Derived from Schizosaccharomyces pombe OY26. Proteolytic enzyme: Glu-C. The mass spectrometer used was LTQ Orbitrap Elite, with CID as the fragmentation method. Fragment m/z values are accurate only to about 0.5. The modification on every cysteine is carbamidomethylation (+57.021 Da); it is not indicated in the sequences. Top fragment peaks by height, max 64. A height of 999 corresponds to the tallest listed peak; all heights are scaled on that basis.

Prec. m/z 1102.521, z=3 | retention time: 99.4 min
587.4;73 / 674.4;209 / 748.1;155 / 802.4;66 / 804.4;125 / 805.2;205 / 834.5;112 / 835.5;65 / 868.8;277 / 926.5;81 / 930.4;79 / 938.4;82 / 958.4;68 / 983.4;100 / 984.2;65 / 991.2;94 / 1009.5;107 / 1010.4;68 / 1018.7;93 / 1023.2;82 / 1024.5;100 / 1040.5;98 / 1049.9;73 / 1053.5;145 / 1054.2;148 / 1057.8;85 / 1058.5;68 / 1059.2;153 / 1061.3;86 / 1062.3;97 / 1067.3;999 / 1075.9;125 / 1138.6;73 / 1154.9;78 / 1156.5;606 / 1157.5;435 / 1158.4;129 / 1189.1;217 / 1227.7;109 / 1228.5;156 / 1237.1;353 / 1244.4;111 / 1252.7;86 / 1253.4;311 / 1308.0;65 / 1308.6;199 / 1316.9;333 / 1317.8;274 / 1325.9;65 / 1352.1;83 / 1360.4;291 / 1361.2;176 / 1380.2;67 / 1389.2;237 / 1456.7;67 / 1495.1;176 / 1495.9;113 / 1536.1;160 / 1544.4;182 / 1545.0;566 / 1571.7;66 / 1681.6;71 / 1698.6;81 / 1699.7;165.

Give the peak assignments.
{"587.4": "y6", "674.4": "y7", "748.1": "b13(2+)", "802.4": "y8", "804.4": "b14(2+)", "834.5": "b8", "835.5": "b8 13C", "868.8": "b15(2+)", "930.4": "y9", "983.4": "b17(2+)", "1075.9": "b19(2+)", "1138.6": "y11-H2O", "1156.5": "y11", "1157.5": "y11 13C", "1227.7": "y12", "1237.1": "y22(2+)", "1252.7": "b22(2+)", "1316.9": "b23(2+)", "1360.4": "b24(2+)", "1456.7": "y14", "1495.1": "b27(2+) or b13", "1544.4": "b28(2+)", "1571.7": "y29(2+)", "1698.6": "y16"}

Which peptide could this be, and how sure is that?
YAGAQQSQPFRIFIQNDNAPEQQSGPDVAE (confidence 99%)